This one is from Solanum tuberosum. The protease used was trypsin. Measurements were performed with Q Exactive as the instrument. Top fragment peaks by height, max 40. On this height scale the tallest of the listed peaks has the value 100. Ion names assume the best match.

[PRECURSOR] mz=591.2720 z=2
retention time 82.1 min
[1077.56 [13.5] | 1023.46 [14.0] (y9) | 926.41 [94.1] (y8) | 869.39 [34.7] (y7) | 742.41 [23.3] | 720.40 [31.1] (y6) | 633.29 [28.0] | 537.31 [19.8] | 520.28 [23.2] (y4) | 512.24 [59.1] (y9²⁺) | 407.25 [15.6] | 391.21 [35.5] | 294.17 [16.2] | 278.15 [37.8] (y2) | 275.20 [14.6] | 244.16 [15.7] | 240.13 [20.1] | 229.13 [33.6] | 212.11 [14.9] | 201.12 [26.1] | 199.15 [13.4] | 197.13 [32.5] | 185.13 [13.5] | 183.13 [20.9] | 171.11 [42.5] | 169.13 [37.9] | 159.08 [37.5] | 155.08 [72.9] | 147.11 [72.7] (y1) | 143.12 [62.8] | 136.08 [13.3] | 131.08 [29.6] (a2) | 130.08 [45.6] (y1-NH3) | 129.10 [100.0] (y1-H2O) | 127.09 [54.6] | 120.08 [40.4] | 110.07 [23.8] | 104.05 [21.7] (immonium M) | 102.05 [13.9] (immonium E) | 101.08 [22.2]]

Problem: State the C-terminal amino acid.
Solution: That is lysine (K).

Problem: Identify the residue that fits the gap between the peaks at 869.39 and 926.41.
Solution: A difference of 57.02 is observed; it matches glycine (G), residue mass 57.02.

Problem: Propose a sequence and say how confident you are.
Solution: TGPGC(+45.99)SIELMK - 0.99

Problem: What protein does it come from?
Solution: Cytosol aminopeptidase domain-containing protein (KY290_011528, A0ABQ7W256), residues 308 to 318 (other genes whose proteins hold it: 1).